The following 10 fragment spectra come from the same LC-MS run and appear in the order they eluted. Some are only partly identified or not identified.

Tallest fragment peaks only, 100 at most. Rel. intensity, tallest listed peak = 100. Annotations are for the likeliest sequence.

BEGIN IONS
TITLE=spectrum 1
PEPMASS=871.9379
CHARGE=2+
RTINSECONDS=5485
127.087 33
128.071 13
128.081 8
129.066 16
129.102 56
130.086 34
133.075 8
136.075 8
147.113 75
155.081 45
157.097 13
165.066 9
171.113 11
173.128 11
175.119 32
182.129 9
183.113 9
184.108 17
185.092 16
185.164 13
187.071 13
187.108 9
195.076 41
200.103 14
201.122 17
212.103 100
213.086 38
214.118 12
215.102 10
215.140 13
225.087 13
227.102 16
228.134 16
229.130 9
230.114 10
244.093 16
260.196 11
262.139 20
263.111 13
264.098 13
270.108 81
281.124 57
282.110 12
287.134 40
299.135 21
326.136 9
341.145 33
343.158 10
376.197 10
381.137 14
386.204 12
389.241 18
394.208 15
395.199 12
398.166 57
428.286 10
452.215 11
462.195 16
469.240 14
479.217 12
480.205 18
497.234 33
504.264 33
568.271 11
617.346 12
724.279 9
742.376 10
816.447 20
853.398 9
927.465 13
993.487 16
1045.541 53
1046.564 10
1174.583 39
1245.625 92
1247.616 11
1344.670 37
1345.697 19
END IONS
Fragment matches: a2 = 127.087, y1-H2O = 129.102, y1-NH3 = 130.086, y1 = 147.113, b2 = 155.081, internal-VA = 171.113, internal-PD-CO = 185.092, internal-QA = 200.103, internal-TQ-H2O = 212.103, internal-PD = 213.086, internal-QV = 228.134, internal-TQ = 230.114, internal-DQ = 244.093, y2 = 260.196, b3 = 270.108, internal-PDQ = 341.145, internal-DQV = 343.158, b4-NH3 = 381.137, y3 = 389.241, b4 = 398.166, a5 = 469.240, b5-H2O = 479.217, b5-NH3 = 480.205, b5 = 497.234, y4 = 504.264, b6 = 568.271, y5 = 617.346, y7 = 816.447, y8-NH3 = 927.465, y9 = 1045.541, y10 = 1174.583, y11 = 1245.625
Top hit: GPDQVAETQAQIDELK selected as M+1, 0.99
Calculated monoisotopic mass: 1740.8530 Da | Bond coverage: 12 of 15 | From protein: Vesicle-associated membrane protein 7 (VAMP7, A0A674GQ44) | Observed mass: 1741.861 Da (M+1 peak)

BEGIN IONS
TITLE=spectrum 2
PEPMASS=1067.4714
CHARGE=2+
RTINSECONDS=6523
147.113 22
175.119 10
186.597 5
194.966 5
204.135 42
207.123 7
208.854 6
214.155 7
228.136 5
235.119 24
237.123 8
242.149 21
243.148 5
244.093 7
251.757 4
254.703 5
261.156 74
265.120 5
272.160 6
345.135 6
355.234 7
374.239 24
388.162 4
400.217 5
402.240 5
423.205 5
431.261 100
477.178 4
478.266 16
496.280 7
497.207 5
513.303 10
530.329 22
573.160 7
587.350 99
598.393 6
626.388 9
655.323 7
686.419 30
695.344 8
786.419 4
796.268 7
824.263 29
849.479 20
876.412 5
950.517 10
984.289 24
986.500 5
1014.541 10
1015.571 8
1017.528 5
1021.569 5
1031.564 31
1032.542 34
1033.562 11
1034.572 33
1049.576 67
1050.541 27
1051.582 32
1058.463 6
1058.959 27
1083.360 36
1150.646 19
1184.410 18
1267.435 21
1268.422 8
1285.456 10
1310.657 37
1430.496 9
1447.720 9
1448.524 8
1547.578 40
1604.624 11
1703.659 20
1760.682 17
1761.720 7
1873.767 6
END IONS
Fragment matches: y1 = 147.113, y2 = 204.135, internal-GLG = 228.136, internal-TY-CO = 237.123, internal-EN = 244.093, y3 = 261.156, internal-TY = 265.120, y4 = 374.239, y5 = 431.261, y6-NH3 = 513.303, y6 = 530.329, b5 = 573.160, y7 = 587.350, y8 = 686.419, a7 = 796.268, b7 = 824.263, y9 = 849.479, y10 = 950.517, b8 = 984.289, y11-H2O = 1033.562, y11 = 1051.582, prec-H2O++ = 1058.463, prec-NH3++ = 1058.959, b9 = 1083.360, y12 = 1150.646, b10 = 1184.410, b11-H2O = 1267.435, b11-NH3 = 1268.422, b11 = 1285.456, y13 = 1310.657, b12-H2O = 1430.496, y14 = 1447.720, b12 = 1448.524, b13 = 1547.578, b14 = 1604.624, b15 = 1703.659, b16 = 1760.682, b17 = 1873.767
Top hit: C[Carbamidomethyl]GEN[Ammonia-loss]ENHC[Carbamidomethyl]VTTYVGVGLGGK, 0.40; alternatively C[Carbamidomethyl]GENEN[Ammonia-loss]HC[Carbamidomethyl]VTTYVGVGLGGK, 0.30
Same sequence; the site is what is uncertain.
Observed mass: 2132.928 Da

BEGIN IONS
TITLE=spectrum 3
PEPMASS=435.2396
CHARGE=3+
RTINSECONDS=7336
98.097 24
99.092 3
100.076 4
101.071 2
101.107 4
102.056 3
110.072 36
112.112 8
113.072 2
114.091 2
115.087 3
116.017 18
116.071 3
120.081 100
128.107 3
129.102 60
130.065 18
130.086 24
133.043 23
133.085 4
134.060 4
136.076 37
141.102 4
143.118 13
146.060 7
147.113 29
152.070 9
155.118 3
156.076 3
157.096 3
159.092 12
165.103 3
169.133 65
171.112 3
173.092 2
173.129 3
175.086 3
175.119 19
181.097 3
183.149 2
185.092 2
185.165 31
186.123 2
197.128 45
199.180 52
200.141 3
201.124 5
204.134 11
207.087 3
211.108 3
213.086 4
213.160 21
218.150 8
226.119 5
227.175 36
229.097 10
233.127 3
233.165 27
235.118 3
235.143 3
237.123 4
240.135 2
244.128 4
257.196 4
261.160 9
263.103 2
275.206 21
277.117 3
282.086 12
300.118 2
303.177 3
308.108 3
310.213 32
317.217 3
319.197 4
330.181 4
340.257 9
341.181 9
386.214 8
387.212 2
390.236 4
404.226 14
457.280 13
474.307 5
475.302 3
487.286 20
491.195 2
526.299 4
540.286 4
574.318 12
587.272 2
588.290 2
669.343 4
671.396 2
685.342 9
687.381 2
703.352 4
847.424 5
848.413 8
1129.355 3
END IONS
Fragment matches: immonium K = 101.107, immonium F = 120.081, y1-H2O = 129.102, y1-NH3 = 130.086, immonium C(cam) = 133.043, y1 = 147.113, a2 = 169.133, b2 = 197.128, y4-H2O++ = 235.143, y2-H2O = 257.196, y2 = 275.206, internal-SPD = 300.118, b3 = 310.213, internal-PDK = 341.181, y3 = 390.236, b4 = 457.280, y4 = 487.286, y5 = 574.318, y7 = 847.424
Top hit: [Delta:H(2)C(2)]-AVIFC[Carbamidomethyl]LSPDKK, 0.85
Calculated monoisotopic mass: 1302.7006 Da | Bond coverage: 8 of 10 | From protein: Destrin, actin depolymerizing factor (DSTN, B5G1W5) | Observed mass: 1302.697 Da

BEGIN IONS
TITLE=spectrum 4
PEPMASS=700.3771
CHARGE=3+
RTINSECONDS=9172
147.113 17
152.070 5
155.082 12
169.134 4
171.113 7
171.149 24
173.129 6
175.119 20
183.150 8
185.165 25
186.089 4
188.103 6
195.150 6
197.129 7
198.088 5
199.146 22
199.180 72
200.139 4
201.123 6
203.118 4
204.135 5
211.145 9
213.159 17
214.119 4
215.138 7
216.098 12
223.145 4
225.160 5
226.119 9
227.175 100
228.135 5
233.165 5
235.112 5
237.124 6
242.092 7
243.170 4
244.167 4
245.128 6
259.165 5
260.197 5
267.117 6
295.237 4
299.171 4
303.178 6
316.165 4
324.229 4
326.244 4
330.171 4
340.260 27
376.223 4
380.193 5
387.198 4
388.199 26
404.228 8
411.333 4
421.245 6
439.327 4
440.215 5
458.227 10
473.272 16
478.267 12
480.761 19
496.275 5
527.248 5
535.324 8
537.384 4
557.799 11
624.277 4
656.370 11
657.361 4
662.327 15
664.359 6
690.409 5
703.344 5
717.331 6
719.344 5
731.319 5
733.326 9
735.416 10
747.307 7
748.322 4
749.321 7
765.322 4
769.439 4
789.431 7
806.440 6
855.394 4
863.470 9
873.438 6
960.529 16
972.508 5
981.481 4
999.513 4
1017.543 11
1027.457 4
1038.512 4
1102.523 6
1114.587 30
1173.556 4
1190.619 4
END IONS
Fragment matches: y1 = 147.113, a2 = 171.149, b2 = 199.146, internal-PGA = 226.119, y2-NH3 = 243.170, y2 = 260.197, internal-QPGP = 380.193, y9++ = 480.761, y4 = 535.324, y11++ = 557.799, b7 = 656.370, y5 = 664.359, y6 = 735.416, b8 = 769.439, y7 = 806.440, y8 = 863.470, y9 = 960.529, y10-H2O = 999.513, y10 = 1017.543, y11 = 1114.587
Top hit: VVIGATDLSQPGPGAAEFQIK selected as M+1, 0.98
Calculated monoisotopic mass: 2097.1106 Da | Bond coverage: 13 of 20 | Observed mass: 2098.109 Da (M+1 peak)

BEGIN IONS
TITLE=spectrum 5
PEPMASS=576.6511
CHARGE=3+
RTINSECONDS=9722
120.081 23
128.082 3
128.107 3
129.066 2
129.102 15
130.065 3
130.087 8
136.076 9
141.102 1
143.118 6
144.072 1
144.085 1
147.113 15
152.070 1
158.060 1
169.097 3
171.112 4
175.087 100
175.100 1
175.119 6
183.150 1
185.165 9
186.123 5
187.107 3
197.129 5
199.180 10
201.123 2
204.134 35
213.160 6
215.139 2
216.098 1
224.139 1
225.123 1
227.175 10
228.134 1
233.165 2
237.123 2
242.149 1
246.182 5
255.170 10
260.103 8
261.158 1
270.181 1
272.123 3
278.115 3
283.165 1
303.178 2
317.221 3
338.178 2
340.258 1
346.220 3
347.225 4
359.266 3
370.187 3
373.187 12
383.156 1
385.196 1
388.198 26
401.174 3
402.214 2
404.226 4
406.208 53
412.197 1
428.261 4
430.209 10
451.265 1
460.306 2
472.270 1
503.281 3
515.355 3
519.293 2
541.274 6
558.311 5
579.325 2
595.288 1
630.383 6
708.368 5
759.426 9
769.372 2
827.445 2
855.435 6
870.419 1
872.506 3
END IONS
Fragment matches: immonium F = 120.081, y1-H2O = 129.102, y1-NH3 = 130.087, y1 = 147.113, b2 = 201.123, y2 = 246.182, y3 = 359.266, b4 = 451.265, y5 = 515.355, b5 = 579.325, y6 = 630.383, b6 = 708.368, y7 = 759.426, a7 = 827.445, b7 = 855.435, y8 = 872.506
Top hit: LSHLQEFIEDGVLVK selected as M+1, 0.99
Calculated monoisotopic mass: 1725.9301 Da | Bond coverage: 11 of 14 | From protein: bis(5'-adenosyl)-triphosphatase (ENPP4, H0ZSP1) | Observed mass: 1726.931 Da (M+1 peak)

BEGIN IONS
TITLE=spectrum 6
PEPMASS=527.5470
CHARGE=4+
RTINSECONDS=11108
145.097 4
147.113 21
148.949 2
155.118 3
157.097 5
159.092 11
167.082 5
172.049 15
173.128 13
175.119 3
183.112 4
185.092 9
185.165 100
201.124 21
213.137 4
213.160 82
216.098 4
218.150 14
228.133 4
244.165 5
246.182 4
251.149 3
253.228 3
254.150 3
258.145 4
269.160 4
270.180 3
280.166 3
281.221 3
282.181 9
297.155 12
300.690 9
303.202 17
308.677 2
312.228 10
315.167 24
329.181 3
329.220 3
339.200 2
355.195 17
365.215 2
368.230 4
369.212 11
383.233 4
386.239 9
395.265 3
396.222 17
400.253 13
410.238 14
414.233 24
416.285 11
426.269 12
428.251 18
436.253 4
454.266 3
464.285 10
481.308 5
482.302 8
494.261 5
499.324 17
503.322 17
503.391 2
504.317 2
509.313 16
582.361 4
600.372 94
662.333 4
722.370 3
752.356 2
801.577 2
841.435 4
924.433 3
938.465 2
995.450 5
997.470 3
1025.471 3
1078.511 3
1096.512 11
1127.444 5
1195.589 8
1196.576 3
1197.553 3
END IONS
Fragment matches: y1 = 147.113, internal-GV = 157.097, immonium W = 159.092, internal-PS-H2O = 167.082, internal-VT-CO = 173.128, internal-VT-H2O = 183.112, internal-PS = 185.092, a2 = 185.165, internal-VT = 201.124, b2 = 213.160, y2 = 246.182, internal-LH = 251.149, internal-SLG = 258.145, internal-LGV = 270.180, y6++ = 300.690, y3 = 303.202, b3 = 312.228, internal-AVPS = 355.195, b4-H2O = 395.265, y4 = 416.285, internal-PSLGV = 454.266, y5 = 503.322, y6-H2O = 582.361, y6 = 600.372
Top hit: VIVTADDVLHSWAVPSLGVK selected as M+1, 0.90
Calculated monoisotopic mass: 2105.1521 Da | Bond coverage: 8 of 19 | From protein: Cytochrome c oxidase subunit 2 (COX2, Q27GW5) | Observed mass: 2106.159 Da (M+1 peak)

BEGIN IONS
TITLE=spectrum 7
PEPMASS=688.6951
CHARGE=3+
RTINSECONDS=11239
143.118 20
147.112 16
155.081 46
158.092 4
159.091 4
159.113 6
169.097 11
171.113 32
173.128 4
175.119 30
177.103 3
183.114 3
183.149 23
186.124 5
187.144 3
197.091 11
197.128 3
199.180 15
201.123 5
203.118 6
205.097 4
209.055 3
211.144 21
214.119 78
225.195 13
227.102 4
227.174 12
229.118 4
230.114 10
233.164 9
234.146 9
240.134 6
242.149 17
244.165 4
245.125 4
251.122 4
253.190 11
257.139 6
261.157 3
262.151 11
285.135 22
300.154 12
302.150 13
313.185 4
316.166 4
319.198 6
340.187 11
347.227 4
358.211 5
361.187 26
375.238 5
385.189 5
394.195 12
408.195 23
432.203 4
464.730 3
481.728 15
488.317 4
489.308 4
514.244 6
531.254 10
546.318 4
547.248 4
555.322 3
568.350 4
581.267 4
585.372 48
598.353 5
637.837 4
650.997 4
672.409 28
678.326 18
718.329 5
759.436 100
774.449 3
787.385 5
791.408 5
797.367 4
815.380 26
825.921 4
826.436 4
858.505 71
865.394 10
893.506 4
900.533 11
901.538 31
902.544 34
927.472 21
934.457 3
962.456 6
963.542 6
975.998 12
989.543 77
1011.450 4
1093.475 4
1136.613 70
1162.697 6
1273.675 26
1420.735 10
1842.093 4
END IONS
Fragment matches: internal-PG = 155.081, y1-NH3 = 158.092, internal-LS-CO = 173.128, y1 = 175.119, internal-GF-CO = 177.103, internal-LS-H2O = 183.114, a2 = 183.149, internal-LL-CO = 199.180, internal-LS = 201.123, internal-GF = 205.097, b2 = 211.144, internal-LL = 227.174, internal-TQ = 230.114, y2-NH3 = 245.125, internal-FH-CO = 257.139, y2 = 262.151, internal-FH = 285.135, internal-PGF = 302.150, y3-NH3 = 358.211, y3 = 375.238, internal-FHF = 432.203, y4 = 488.317, internal-TQFH = 514.244, internal-PGFTQ = 531.254, y5-NH3 = 568.350, y5 = 585.372, y17+++ = 650.997, y6 = 672.409, internal-PGFTQF = 678.326, y7 = 759.436, b7 = 791.408, y8 = 858.505, y16++ = 927.472, y17++ = 975.998, y9 = 989.543, y10 = 1136.613, y11 = 1273.675, y12 = 1420.735
Top hit: IPGFTQFHFMVSSPLLSR, 0.99
Calculated monoisotopic mass: 2063.0663 Da | Bond coverage: 14 of 17 | From protein: N(4)-(Beta-N-acetylglucosaminyl)-L-asparaginase (AGA, H0Z7V0) | Observed mass: 2063.063 Da

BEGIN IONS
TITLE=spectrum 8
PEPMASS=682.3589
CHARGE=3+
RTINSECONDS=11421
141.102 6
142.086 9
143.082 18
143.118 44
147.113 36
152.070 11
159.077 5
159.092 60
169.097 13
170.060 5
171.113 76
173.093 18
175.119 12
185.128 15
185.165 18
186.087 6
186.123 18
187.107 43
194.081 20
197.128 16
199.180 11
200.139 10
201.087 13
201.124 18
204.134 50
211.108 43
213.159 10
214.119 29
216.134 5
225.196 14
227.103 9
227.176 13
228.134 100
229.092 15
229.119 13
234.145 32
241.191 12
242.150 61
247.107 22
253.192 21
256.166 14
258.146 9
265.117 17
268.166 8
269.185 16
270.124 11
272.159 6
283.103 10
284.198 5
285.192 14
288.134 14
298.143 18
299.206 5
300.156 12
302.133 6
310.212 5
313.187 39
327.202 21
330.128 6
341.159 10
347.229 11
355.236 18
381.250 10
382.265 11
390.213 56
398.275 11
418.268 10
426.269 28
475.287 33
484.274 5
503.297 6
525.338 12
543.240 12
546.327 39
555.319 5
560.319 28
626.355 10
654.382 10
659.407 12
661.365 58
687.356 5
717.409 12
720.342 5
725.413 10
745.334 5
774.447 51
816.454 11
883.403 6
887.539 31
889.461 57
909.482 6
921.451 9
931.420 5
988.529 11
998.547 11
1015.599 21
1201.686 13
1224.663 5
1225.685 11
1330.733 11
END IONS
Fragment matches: y1 = 147.113, immonium W = 159.092, y2-H2O = 186.123, y2-NH3 = 187.107, a2 = 200.139, y2 = 204.134, b2-NH3 = 211.108, b2 = 228.134, internal-ITG = 272.159, internal-TAE = 302.133, internal-AEE = 330.128, internal-QLI = 355.236, y3 = 390.213, y4 = 503.297, y5 = 560.319, y6 = 661.365, y7 = 774.447, y8 = 887.539, y15++ = 909.482, y9 = 1015.599, y10 = 1201.686, y11 = 1330.733
Top hit: VQWTAEEK[Carboxymethyl]QLITGLWGK, 0.75
Observed mass: 2044.055 Da

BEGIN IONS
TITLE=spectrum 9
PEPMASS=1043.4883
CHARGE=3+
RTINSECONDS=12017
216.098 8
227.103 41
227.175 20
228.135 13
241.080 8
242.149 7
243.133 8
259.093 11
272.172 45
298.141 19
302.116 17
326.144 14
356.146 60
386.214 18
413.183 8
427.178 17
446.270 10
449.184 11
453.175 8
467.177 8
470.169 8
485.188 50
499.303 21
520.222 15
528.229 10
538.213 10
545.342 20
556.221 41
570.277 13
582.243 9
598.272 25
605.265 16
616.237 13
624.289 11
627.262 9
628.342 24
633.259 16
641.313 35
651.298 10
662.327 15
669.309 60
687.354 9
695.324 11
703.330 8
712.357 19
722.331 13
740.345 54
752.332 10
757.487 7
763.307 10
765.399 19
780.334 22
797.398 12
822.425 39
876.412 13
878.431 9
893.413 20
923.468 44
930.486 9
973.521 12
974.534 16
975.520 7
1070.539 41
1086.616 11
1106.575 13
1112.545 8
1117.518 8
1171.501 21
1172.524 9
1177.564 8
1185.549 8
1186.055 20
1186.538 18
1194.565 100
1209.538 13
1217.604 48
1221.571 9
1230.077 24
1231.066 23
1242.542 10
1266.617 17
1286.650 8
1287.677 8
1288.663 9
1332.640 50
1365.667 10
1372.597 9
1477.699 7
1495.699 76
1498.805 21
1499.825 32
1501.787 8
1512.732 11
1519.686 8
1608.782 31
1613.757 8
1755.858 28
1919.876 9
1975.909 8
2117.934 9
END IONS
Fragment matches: internal-PE = 227.103, internal-LN = 228.135, internal-EE-H2O = 241.080, internal-EL = 243.133, internal-EE = 259.093, y2 = 272.172, b3 = 298.141, internal-PGGN = 326.144, internal-PEE = 356.146, y3 = 386.214, b4 = 427.178, internal-PEEE = 485.188, y4 = 499.303, a5 = 528.229, b5-H2O = 538.213, b5 = 556.221, internal-PEEEL = 598.272, y5 = 628.342, a6 = 641.313, b6-H2O = 651.298, b6 = 669.309, b7-H2O = 722.331, b7 = 740.345, y6 = 765.399, y7 = 822.425, b9-H2O = 876.412, y14++ = 878.431, y8 = 923.468, y9 = 1070.539, y19++ = 1117.518, y21-H2O++ = 1185.549, y21-NH3++ = 1186.055, y21++ = 1194.565, b13 = 1209.538, y10 = 1217.604, y22-NH3++ = 1221.571, y22++ = 1230.077, y11 = 1332.640, b14 = 1372.597, y12-H2O = 1477.699, y12 = 1495.699, b15 = 1519.686, y13 = 1608.782, y14 = 1755.858, y16 = 1975.909
Top hit: APEEELAPGGNSGYFIYDFFTGHELNPR selected as M+1, 0.98
Calculated monoisotopic mass: 3126.4359 Da | Bond coverage: 21 of 27 | From protein: Delta(14)-sterol reductase LBR (LBR, H0Z0X1) | Observed mass: 3127.443 Da (M+1 peak)

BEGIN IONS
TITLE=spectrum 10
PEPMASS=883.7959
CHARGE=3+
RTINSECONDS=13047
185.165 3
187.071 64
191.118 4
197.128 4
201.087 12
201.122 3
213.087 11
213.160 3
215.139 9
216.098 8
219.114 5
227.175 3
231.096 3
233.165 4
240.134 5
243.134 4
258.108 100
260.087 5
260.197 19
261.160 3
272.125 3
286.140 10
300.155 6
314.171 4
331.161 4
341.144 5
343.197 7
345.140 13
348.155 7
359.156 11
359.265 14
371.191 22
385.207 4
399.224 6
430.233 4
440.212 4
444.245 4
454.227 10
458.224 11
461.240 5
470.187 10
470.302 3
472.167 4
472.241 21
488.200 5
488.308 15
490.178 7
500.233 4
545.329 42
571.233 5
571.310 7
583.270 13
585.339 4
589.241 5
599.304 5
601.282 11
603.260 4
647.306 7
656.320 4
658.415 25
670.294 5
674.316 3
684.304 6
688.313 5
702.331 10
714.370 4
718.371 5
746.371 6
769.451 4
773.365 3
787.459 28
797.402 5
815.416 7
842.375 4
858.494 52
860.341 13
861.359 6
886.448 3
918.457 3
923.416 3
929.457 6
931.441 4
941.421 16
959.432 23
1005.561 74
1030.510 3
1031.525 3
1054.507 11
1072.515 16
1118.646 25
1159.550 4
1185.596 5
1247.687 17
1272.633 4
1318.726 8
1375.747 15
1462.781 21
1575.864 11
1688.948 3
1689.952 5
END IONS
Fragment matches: internal-VI-CO = 185.165, b2 = 187.071, internal-FA-CO = 191.118, internal-LT-H2O = 197.128, internal-AE = 201.087, internal-LS = 201.122, internal-TE-H2O = 213.087, internal-VI = 213.160, internal-LT = 215.139, internal-SGA = 216.098, internal-FA = 219.114, internal-IL = 227.175, internal-TE = 231.096, internal-IF-CO = 233.165, internal-EI = 243.134, b3 = 258.108, internal-SGD = 260.087, y2 = 260.197, internal-IF = 261.160, internal-GDV = 272.125, internal-GEV = 286.140, internal-ELG = 300.155, internal-AEI = 314.171, a4 = 343.197, internal-SGAE = 345.140, internal-FAE = 348.155, internal-SGDV = 359.156, y3 = 359.265, b4 = 371.191, internal-GDVI = 385.207, internal-LGEV = 399.224, a5 = 444.245, b5-H2O = 454.227, internal-AEIF = 461.240, y4-H2O = 470.302, b5 = 472.241, y4 = 488.308, y5 = 545.329, b6-H2O = 583.270, b6 = 601.282, y6 = 658.415, b7 = 688.313, y7-H2O = 769.451, y7 = 787.459, y8 = 858.494, a10 = 931.441, b10-H2O = 941.421, b10 = 959.432, y9 = 1005.561, b11-H2O = 1054.507, b11 = 1072.515, y10 = 1118.646, b12 = 1185.596, y11 = 1247.687, b13 = 1272.633, y12 = 1318.726, y13 = 1375.747, y14 = 1462.781, y15 = 1575.864, y16 = 1688.948, y16 isotope = 1689.952
Top hit: DAALTESGDVILSGAEIFAELGEVLK selected as M+2, 0.99
Calculated monoisotopic mass: 2646.3640 Da | Bond coverage: 21 of 25 | From protein: Ketimine reductase mu-crystallin (CRYM, A0A674GBK0) | Observed mass: 2648.366 Da (M+2 peak)

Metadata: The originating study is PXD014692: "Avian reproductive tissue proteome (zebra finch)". The specimen is from Taeniopygia guttata. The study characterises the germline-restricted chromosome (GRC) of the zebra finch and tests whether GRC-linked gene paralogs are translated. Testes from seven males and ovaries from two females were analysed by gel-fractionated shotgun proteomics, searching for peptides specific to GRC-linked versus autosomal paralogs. Recorded for this sample: run type: fraction series; extract: RIPA buffer protein extract, SDS-PAGE in-gel tryptic digest. Proteolysis: trypsin. Fragmentation: HCD; instrument: Q Exactive.